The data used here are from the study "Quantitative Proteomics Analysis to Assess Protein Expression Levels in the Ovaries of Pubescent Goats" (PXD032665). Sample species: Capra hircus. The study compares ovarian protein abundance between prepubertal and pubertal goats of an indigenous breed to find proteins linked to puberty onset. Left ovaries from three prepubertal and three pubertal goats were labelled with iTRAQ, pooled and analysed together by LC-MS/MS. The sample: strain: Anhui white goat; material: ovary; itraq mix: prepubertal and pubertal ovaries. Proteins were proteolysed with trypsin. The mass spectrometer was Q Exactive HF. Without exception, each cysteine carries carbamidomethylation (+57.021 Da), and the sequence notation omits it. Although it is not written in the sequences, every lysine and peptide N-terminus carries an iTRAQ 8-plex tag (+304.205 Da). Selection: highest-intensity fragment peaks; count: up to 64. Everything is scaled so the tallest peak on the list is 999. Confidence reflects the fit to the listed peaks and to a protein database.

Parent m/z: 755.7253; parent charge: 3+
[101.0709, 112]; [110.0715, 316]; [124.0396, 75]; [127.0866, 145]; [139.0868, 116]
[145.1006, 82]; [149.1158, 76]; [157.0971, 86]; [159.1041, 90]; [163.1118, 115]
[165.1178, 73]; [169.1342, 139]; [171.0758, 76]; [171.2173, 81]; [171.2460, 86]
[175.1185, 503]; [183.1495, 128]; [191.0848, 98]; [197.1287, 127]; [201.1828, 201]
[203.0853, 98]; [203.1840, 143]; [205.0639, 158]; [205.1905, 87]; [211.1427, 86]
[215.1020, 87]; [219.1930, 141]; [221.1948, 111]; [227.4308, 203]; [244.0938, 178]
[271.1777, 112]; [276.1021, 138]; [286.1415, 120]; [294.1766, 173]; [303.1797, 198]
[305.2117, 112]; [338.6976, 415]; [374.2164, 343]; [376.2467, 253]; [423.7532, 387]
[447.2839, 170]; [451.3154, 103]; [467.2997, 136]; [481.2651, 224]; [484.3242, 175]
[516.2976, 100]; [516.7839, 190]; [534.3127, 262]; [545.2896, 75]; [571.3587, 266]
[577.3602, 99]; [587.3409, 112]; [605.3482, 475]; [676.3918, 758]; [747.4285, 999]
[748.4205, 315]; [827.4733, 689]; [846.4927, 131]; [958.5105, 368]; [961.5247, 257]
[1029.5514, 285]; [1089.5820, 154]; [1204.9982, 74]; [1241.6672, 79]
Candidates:
* AASAAAVDAGM(ox)AMAGQSPVLR	very high
PTMs: oxidation on M11
Precursor mass error: -0.8 ppm
Backbone bonds with an ion: 15 of 20
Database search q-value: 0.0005
Protein: Polypyrimidine tract-binding protein 1 (PTBP1, A0A8C2S7S1)
Residues: 281-301
Measured neutral mass: 2264.154 Da
Order not fixed by the main ion series: A9-G10, A14-Q16, P18-L20
Fragment ions:
mz,ion
101.0709,Imm-Q
169.1342,PV-CO internal
175.1185,y1
197.1287,PV internal
203.0853,AM internal
205.0639,GM(ox) internal
215.1020,VD internal
244.0938,DAG internal
271.1777,y2-NH3
276.1021,AGM(ox) internal
286.1415,AVD internal
305.2117,intact tag
376.2467,b1
447.2839,b2
467.2997,y4-NH3
484.3242,y4
534.3127,b3
571.3587,y5
577.3602,a4
587.3409,b4-H2O
605.3482,b4
676.3918,b5
747.4285,b6
827.4733,y8
846.4927,b7
958.5105,y9
961.5247,b8
1029.5514,y10
1089.5820,b10